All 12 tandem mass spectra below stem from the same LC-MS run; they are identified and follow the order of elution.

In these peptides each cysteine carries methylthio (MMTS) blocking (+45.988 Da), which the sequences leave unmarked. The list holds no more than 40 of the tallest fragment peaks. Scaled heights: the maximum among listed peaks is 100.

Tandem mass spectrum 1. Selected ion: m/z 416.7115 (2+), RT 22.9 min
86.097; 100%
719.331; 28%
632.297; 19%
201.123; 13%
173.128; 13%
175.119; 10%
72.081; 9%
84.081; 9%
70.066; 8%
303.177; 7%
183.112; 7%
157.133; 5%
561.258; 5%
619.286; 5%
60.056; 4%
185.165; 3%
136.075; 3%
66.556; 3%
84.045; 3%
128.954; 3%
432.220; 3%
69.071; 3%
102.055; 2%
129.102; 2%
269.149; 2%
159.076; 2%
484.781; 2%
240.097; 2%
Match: ISAEEQR
Estimated confidence: almost certain, 99%
Modified residues: none; Share of listed intensity explained: 77%
Peak identities:
ion	m/z
imm(L/I)	86.10
y(6)	719.33
y(5)	632.30
b(2)	201.12
a(2)	173.13
y(1)	175.12
y(2)	303.18
b(2)-H2O	183.11
y(4)	561.26
imm(E-H2O)	84.05
y(3)	432.22
imm(E)	102.06
SA internal	159.08

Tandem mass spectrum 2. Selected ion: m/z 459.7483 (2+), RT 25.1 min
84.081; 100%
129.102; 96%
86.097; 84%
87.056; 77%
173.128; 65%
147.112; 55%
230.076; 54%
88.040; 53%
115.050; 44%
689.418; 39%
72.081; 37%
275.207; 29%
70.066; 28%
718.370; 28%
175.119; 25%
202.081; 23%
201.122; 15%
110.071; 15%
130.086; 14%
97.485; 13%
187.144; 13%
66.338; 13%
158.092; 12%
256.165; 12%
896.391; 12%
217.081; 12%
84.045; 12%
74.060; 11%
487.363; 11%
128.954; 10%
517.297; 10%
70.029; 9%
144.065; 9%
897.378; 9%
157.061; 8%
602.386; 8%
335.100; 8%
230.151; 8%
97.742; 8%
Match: NDSDLVKK
Estimated confidence: almost certain, 99%
Modified residues: none; Share of listed intensity explained: 63%
Peak identities:
ion	m/z
imm(K-NH3)	84.08
y(1)-H2O	129.10
imm(L/I)	86.10
a(1)	87.06
y(1)	147.11
b(2)	230.08
imm(D)	88.04
y(6)	689.42
imm(V)	72.08
y(2)	275.21
a(2)	202.08
y(1)-NH3	130.09
y(4)	487.36
y(5)	602.39

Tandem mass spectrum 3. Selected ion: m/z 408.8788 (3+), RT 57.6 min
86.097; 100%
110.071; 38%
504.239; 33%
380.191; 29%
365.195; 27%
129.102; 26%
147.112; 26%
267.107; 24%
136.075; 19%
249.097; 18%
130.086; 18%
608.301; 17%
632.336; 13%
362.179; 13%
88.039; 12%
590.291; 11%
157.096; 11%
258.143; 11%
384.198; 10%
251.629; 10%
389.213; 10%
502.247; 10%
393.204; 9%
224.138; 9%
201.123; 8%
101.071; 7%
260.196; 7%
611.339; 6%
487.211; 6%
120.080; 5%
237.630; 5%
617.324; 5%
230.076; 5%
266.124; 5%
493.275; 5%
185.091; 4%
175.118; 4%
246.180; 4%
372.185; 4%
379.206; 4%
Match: EHLIDIDNQK
Estimated confidence: almost certain, 99%
Modified residues: none; Share of listed intensity explained: 71%
Peak identities:
ion	m/z
imm(L/I)	86.10
imm(H)	110.07
y(4)	504.24
b(3)	380.19
y(1)-H2O	129.10
y(1)	147.11
b(2)	267.11
b(2)-H2O	249.10
y(1)-NH3	130.09
b(5)	608.30
b(3)-H2O	362.18
imm(D)	88.04
b(5)-H2O	590.29
y(2)-NH3	258.14
y(3)	389.21
imm(Q)	101.07
y(4)-NH3	487.21
y(5)	617.32
DN internal	230.08
b(4)	493.28
y(3)-NH3	372.19

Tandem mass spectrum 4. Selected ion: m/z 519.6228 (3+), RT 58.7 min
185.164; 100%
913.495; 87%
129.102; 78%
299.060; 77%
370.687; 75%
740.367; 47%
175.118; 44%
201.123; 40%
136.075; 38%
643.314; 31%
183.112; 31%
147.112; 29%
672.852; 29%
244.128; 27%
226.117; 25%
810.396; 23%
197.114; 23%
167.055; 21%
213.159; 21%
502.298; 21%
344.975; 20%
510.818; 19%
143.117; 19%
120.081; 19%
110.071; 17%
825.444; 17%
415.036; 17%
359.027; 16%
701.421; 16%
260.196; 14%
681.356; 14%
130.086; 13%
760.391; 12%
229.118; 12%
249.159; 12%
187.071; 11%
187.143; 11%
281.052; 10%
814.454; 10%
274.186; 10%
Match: VISTDKPDSPTGVIK
Estimated confidence: highly likely, 90%
Modified residues: none; Share of listed intensity explained: 33%
Peak identities:
ion	m/z
a(2)	185.16
y(9)	913.50
y(1)-H2O	129.10
y(1)	147.11
y(13) 2+	672.85
b(2)	213.16
y(7)	701.42
y(2)	260.20
y(1)-NH3	130.09

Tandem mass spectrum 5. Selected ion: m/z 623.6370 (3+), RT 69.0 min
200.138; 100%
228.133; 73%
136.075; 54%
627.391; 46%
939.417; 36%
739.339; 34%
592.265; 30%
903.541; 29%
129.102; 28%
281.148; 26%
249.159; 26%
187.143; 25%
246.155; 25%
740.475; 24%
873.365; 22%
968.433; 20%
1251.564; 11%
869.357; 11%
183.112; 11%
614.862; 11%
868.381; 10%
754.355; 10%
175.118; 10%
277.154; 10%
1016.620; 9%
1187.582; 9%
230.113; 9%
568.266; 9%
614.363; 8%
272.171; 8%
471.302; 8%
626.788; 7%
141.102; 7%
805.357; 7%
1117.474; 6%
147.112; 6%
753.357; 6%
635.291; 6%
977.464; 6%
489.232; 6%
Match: NIVQYPSVVADDHHM[+15.9949]K
Estimated confidence: highly likely, 90%
Modified residues: oxidation on M15; Share of listed intensity explained: 41%
Peak identities:
ion	m/z
a(2)	200.14
b(2)	228.13
imm(Y)	136.08
y(1)-H2O	129.10
y(8)	968.43
y(11)	1251.56
y(7)	869.36
y(11)-CH4SO	1187.58
y(4)	568.27
y(7)-CH4SO	805.36
y(1)	147.11

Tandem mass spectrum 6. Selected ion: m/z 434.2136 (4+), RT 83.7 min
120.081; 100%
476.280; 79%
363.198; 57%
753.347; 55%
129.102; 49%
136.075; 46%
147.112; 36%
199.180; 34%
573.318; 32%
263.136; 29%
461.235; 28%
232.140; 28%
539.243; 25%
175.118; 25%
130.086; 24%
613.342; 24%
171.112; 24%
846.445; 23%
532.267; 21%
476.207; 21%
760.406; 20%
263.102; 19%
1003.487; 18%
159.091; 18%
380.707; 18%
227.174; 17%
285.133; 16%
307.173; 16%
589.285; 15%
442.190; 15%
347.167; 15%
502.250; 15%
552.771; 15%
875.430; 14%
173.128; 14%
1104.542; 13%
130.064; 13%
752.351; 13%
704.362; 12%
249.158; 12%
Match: VKNWYDSHMPESLK
Estimated confidence: highly likely, 90%
Modified residues: none; Share of listed intensity explained: 28%
Peak identities:
ion	m/z
y(4)	476.28
y(1)-H2O	129.10
imm(Y)	136.08
y(1)	147.11
y(5)	573.32
y(1)-NH3	130.09
imm(W)	159.09
y(6)	704.36

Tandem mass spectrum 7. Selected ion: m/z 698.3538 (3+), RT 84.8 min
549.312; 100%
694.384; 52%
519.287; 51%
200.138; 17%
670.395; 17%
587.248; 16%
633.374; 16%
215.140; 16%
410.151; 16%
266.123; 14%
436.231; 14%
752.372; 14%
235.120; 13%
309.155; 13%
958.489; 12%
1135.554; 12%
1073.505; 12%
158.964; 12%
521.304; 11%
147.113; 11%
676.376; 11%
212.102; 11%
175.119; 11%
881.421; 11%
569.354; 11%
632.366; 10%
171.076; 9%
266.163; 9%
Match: HQVALPPNYDYTPIAEHK
Estimated confidence: highly likely, 90%
Modified residues: none; Share of listed intensity explained: 53%
Peak identities:
ion	m/z
b(5)	549.31
y(6)	694.38
PPNYD internal	587.25
b(2)	266.12
b(4)	436.23
PPN internal	309.16
y(8)	958.49
b(10)	1135.55
y(9)	1073.51
y(1)	147.11
y(6)-H2O	676.38
PN internal	212.10

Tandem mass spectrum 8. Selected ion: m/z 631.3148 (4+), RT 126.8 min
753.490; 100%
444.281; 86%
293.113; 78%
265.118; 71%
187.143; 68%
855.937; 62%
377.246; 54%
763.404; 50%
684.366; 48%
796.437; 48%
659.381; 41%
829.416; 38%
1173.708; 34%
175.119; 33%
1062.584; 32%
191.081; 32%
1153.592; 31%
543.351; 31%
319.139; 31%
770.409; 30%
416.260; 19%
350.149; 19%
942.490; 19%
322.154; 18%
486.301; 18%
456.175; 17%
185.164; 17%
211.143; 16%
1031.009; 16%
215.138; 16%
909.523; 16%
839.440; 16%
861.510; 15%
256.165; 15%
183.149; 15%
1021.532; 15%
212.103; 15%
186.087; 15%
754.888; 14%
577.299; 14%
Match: GIYEYWGQGTTLDELHKDIQR
Estimated confidence: highly likely, 90%
Modified residues: none; Share of listed intensity explained: 31%
Peak identities:
ion	m/z
y(15) 2+	855.94
y(13) 2+	763.40
y(11) 2+	684.37
y(6)	796.44
y(5)	659.38
y(1)	175.12
y(9)	1153.59
y(3)	416.26
YEY internal	456.18
y(7)	909.52
y(8)-NH3	1021.53
y(13)-NH3 2+	754.89
y(9) 2+	577.30

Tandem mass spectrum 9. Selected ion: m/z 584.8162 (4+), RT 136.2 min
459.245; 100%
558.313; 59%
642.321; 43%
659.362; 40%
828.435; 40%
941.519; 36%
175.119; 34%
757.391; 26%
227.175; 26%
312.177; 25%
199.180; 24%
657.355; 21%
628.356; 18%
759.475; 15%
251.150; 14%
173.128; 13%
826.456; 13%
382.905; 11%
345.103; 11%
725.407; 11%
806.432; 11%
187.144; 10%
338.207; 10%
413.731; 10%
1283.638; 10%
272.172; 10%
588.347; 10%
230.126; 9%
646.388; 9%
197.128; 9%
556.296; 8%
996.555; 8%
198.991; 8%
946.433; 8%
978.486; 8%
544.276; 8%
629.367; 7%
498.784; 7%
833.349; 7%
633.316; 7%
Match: KGDVGSLLNTYNDTVIETLKR
Estimated confidence: highly likely, 90%
Modified residues: none; Share of listed intensity explained: 12%
Peak identities:
ion	m/z
y(1)	175.12
b(7)	657.36
y(6)	759.48
y(5)	646.39
b(6)	544.28
y(5)-NH3	629.37

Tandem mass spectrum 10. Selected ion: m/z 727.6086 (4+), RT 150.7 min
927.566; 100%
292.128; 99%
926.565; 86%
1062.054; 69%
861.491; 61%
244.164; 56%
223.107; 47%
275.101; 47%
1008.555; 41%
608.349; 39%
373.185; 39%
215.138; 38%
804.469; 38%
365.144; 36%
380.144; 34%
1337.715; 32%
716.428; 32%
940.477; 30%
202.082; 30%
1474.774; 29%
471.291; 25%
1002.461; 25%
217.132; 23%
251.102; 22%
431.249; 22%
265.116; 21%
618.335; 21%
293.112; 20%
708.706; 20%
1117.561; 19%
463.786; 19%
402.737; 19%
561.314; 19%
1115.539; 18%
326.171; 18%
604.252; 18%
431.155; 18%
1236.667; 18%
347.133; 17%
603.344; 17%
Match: YQNSYEPFQYLHTDIFGPVHNLPK
Estimated confidence: highly likely, 90%
Modified residues: none; Share of listed intensity explained: 65%
Peak identities:
ion	m/z
b(2)	292.13
y(18) 2+	1062.05
y(8)	861.49
y(2)	244.16
SY-CO internal	223.11
b(2)-NH3	275.10
y(9)	1008.56
y(5)	608.35
PFQ internal	373.19
y(7)	804.47
NSY internal	365.14
SYE internal	380.14
y(12)	1337.72
NS internal	202.08
y(13)	1474.77
y(4)	471.29
SY internal	251.10
y(8) 2+	431.25
YE-CO internal	265.12
YE internal	293.11
y(19)-H2O 2+	1117.56
y(7) 2+	402.74
PVHNL internal	561.31
y(11)	1236.67
NSY-H2O internal	347.13

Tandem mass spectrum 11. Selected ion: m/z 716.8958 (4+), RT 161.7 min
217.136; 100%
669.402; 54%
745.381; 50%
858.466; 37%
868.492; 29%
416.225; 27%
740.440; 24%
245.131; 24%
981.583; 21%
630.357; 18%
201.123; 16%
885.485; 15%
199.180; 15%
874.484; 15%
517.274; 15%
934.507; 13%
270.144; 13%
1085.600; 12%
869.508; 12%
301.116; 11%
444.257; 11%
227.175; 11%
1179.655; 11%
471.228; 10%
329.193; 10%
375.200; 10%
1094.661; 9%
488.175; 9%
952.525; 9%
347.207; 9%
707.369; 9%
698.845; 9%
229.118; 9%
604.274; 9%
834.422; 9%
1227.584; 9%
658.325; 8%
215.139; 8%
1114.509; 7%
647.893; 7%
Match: MISSLFDSGKYEIVSLLLQAPKPTAR
Estimated confidence: highly likely, 90%
Modified residues: none; Share of listed intensity explained: 50%
Peak identities:
ion	m/z
a(2)	217.14
y(6)	669.40
y(8)	868.49
y(7)	740.44
b(2)	245.13
y(9)	981.58
IS internal	201.12
LL-CO internal	199.18
PTA internal	270.14
y(4)	444.26
LL internal	227.18
y(3)-H2O	329.19
y(10)	1094.66
y(3)	347.21
y(12) 2+	647.89

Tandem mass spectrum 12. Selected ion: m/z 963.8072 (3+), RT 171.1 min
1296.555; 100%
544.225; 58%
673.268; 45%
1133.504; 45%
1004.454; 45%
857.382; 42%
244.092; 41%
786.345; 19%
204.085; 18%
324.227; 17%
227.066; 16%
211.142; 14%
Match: DQPLIRPINSSASTLYEFALECFTK
Estimated confidence: highly likely, 90%
Modified residues: only the fixed ones; Share of listed intensity explained: 96%
Peak identities:
ion	m/z
y(10)	1296.56
y(4)	544.23
y(5)	673.27
y(9)	1133.50
y(8)	1004.45
y(7)	857.38
b(2)	244.09
y(6)	786.35
PLI internal	324.23
b(2)-NH3	227.07
PL internal	211.14

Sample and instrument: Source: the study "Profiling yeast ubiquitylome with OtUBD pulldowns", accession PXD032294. Organism of origin: Saccharomyces cerevisiae. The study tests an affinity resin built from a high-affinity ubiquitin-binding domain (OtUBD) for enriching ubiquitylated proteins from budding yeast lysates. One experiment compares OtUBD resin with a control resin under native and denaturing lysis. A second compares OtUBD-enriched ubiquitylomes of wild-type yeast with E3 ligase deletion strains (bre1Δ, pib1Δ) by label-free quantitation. Yeast grown in YPD to mid-log phase and lysed by cryogrinding with NEM. Lysate was native or urea-denatured, then pulled down with OtUBD or control resin and eluted with glycine pH 2.5. Proteins were MMTS-alkylated, trypsin-digested and analysed by LC-MS/MS on a Q Exactive. Sample conditions: material: whole cell lysate, affinity pulldown eluate; medium: YPD; time: mid-exponential phase. The protease here was trypsin. Recorded on Q Exactive.